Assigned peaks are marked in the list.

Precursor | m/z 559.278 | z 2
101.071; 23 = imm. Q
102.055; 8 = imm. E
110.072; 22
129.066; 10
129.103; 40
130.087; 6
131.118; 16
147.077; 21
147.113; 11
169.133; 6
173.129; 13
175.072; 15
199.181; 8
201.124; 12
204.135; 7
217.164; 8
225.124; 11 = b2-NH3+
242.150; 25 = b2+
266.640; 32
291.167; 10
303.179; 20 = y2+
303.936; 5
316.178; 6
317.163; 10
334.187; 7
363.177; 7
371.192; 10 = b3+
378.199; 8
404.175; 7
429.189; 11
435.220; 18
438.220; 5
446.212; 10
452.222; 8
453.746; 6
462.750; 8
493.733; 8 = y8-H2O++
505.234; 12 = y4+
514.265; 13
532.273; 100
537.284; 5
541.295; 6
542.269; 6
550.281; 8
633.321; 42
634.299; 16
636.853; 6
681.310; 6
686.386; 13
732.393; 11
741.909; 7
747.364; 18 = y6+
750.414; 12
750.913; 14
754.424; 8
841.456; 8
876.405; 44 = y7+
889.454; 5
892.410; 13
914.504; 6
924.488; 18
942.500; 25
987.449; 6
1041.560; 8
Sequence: LQELESDQR (prob. 99%)
Calculated monoisotopic mass: 1116.5411 Da
Matched intensity: 20%
Backbone bonds with an ion: 4 of 8
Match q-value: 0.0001
Source protein: A-kinase anchor protein 9 (Akap9, Q70FJ1)
Location: 1919-1927
Species: Mus musculus
Observed mass: 1116.541 Da
Order taken from the database: L1-Q2, L4-E5, S6-D7, Q8-R9
Probable co-eluting peptide: SSQVRPVSTVTPGSSGK/3 at m/z 558.63, with y1+ 147.113, b2+ 175.072, y2+ 204.135, y3+ 291.167, y4+ 378.199, y5+ 435.220, y6+ 532.273, y7+ 633.321, y8+ 732.393, b7+ 754.424, b8+ 841.456, b9+ 942.500

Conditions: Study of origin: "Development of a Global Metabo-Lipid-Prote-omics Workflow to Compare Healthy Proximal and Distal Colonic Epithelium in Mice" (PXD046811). The sample was prepared from Mus musculus. Proteolysis was carried out with trypsin. Spectra from Q Exactive HF-X, fragmentation method HCD.